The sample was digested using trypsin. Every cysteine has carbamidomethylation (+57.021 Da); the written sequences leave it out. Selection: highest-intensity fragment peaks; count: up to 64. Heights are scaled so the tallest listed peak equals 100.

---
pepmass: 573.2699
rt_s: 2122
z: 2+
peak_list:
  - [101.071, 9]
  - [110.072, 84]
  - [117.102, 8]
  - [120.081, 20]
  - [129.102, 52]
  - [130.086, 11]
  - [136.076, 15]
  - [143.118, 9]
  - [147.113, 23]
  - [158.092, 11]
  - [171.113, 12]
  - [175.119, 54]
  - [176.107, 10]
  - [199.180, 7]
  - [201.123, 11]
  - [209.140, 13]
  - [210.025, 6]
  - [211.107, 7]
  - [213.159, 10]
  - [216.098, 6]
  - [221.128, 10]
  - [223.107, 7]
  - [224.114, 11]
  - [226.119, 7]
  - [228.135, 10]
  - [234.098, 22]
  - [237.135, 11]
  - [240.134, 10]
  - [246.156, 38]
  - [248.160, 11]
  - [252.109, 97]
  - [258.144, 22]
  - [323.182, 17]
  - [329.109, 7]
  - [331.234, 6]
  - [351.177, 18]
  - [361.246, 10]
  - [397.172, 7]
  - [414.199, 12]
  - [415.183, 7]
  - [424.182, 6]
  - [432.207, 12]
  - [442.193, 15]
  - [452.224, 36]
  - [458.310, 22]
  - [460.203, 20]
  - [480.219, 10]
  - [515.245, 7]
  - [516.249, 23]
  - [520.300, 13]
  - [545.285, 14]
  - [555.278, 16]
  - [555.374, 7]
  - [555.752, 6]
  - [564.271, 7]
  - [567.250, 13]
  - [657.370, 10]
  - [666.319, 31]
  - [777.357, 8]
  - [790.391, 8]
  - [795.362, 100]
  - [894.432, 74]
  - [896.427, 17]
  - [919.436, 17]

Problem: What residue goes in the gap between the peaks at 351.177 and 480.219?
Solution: The gap amounts to 129.042; the matching residue is glutamate (E) at residue mass 129.043.

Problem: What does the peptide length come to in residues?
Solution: It has 10 residues.

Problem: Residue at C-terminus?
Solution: Arginine [R].

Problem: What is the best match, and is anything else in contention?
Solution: GGHVEVDNYR, probability 0.99

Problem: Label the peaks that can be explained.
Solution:
* 795.362 = y6
* 252.109 = b3
* 110.072 = H immonium
* 894.432 = y7
* 175.119 = y1
* 452.224 = y3
* 666.319 = y5
* 516.249 = y8 2+
* 234.098 = b3-H2O
* 351.177 = b4
* 323.182 = a4
* 136.076 = Y immonium
* 567.250 = y4
* 209.140 = int. HV-CO
* 224.114 = a3
* 237.135 = int. HV
* 158.092 = y1-NH3
* 480.219 = b5
* 777.357 = y6-H2O

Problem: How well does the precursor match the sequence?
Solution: The expected m/z is 573.2703, making the error -0.8 ppm.